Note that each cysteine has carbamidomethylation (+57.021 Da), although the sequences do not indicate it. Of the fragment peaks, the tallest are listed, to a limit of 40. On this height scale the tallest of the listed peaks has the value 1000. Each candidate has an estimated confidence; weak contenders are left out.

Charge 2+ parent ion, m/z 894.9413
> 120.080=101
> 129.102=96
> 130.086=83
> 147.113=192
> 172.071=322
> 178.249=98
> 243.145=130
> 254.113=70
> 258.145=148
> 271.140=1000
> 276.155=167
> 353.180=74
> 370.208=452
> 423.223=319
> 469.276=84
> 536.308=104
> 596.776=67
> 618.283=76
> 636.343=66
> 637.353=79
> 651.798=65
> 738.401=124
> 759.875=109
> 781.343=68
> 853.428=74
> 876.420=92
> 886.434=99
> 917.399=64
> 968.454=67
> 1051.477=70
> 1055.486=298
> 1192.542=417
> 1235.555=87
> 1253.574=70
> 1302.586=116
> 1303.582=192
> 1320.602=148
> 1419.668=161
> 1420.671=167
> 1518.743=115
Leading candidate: NGVVVQHSDDTTLFEK, 99%
Mods: none | Molecular formula: C77H121N21O28 | Theoretical neutral mass: 1787.8690 Da | Precursor mass error: -0.5 ppm | Explained intensity: 94% | Source protein: GNAT family N-acetyltransferase (CTM62_01150, A0A2D3L4G2) | Residues: 176-191 | Protein's organism: Prevotella intermedia | Precursor neutral mass: 1787.868 Da | Residues the ladder does not order: N1-G2
Interpreted peaks:
147.113: y1 +K
276.155: y2 +E
423.223: y3 +F
536.308: y4 +L
637.353: y5 +T
738.401: y6 +T
853.428: y7 +D
968.454: y8 +D
1055.486: y9 +S
1192.542: y10 +H
596.776: y10++
1320.602: y11 +Q
1419.668: y12 +V
1518.743: y13 +V
759.875: y13++
172.071: b2 +NG
271.140: b3 +V
370.208: b4 +V
469.276: b5 +V
1051.477: b10
1253.574: b12 +TT
129.102: y1-H2O
130.086: y1-NH3
258.145: y2-H2O
1302.586: y11-H2O
1303.582: y11-NH3
651.798: y11-H2O++
254.113: b3-NH3
353.180: b4-NH3
1235.555: b12-H2O
618.283: b12-H2O++
243.145: a3
886.434: parent-NH3++
120.080: imm. F
1420.671: y12 iso1

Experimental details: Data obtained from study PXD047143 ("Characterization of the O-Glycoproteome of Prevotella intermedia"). Organism(s): Prevotella intermedia ATCC 25611 = DSM 20706. Sample details: strain: ATCC 25611. Enzyme: trypsin. Analysis was carried out on Orbitrap Fusion Lumos.